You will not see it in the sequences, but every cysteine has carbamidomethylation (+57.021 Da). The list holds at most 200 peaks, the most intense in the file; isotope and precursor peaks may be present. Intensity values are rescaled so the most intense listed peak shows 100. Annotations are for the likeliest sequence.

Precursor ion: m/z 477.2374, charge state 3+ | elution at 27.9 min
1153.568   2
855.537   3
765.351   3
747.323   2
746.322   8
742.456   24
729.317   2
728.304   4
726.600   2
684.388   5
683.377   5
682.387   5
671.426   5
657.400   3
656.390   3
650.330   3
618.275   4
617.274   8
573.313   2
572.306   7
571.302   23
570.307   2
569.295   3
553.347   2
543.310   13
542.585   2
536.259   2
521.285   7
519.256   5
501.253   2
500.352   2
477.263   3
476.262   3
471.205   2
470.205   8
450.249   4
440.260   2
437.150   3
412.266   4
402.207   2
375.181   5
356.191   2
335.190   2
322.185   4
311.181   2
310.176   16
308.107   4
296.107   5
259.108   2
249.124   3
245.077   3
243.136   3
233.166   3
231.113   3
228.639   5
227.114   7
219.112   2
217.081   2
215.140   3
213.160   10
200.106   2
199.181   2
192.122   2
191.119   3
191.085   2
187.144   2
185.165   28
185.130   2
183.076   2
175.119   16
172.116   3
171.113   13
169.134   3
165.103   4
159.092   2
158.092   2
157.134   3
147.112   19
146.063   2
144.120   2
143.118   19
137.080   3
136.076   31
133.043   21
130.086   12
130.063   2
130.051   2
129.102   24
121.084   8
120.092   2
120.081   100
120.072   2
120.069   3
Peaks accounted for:
147.112 y1
310.176 y2
470.205 y3
617.274 y4
746.322 y5
375.181 b3
571.302 b5
684.388 b6
129.102 y1-18
130.086 y1-17
728.304 y5-18
519.256 y8-18^2
191.085 a2
543.310 a5
656.390 a6
185.165 int(VI-28)
213.160 int(VI)
215.140 int(IE-28)
243.136 int(IE)
308.107 int(FC)
437.150 int(EFC)
440.260 int(SRPV)
120.081 imm. F
133.043 imm. C(cam)
136.076 imm. Y
121.084 imm. F M+1
137.080 imm. Y M+1
311.181 y2 M+1
471.205 y3 M+1
572.306 b5 M+1
573.313 b5 M+2
618.275 y4 M+1
747.323 y5 M+1
Suggested sequence: MSRPVIEFCYK
Assignment confidence: confident, 99%
Calculated mass: 1428.6894 Da
Cleavages seen: 7 of 10
Order not fixed by the main ion series: M1-R3, P4-V5

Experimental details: Proteolysis: trypsin. Recorded with HCD fragmentation (instrument: Q Exactive HF).